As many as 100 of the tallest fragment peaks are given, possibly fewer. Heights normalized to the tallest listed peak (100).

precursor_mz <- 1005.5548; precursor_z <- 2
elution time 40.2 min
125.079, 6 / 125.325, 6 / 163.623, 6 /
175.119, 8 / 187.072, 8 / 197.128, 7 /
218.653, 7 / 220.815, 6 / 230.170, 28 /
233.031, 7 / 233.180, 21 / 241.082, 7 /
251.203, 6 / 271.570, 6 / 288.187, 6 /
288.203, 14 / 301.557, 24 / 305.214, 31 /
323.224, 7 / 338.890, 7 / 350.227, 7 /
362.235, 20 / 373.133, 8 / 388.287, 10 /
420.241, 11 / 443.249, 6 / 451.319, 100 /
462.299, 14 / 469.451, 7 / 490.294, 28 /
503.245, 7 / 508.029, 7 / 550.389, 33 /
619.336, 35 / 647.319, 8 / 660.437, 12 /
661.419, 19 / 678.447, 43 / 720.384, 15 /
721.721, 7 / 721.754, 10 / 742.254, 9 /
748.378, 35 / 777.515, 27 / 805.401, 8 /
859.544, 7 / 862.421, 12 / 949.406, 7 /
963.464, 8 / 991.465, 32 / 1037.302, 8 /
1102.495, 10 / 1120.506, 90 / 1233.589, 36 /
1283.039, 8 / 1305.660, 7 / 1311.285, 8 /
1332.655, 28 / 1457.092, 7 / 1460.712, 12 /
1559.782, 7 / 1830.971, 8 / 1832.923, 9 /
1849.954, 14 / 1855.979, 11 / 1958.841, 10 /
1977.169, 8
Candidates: {"(+304.21)-GQEEGGEEIVQVK(+304.21)": "99%"}
PTMs: a TMTpro tag on the N-terminus and a TMTpro tag on K13; Molecular formula: C74[13C]14H146N18[15N]4O30; Monoisotopic mass: 2009.0926 Da; Precursor mass error: +1.2 ppm; Matched intensity: 64%; Bond coverage: 12 of 12; From protein: Zinc finger protein 592 (Predicted) (Zfp592, A6JCE7); Protein positions: 1178-1190; Species: Rattus norvegicus; Observed mass: 2009.095 Da
Peak assignments: y1 451.319, y2 550.389, y3 678.447, y4 777.515, b1 362.235, b2 490.294, b3 619.336, b4 748.378, b5 805.401, b6 862.421, b7 991.465, b8 1120.506, b9 1233.589, b10 1332.655, b11 1460.712, b12 1559.782, y3-H2O 660.437, y3-NH3 661.419, b8-H2O 1102.495, a2 462.299, a4 720.384, a7 963.464, EG internal 187.072, EEGG internal 373.133, whole tag 305.214

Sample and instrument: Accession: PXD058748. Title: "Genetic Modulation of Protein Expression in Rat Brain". Sampled organism(s): Rattus norvegicus. Recorded for this sample: material: whole brain. Digest: trypsin. These are HCD spectra acquired on Orbitrap Fusion.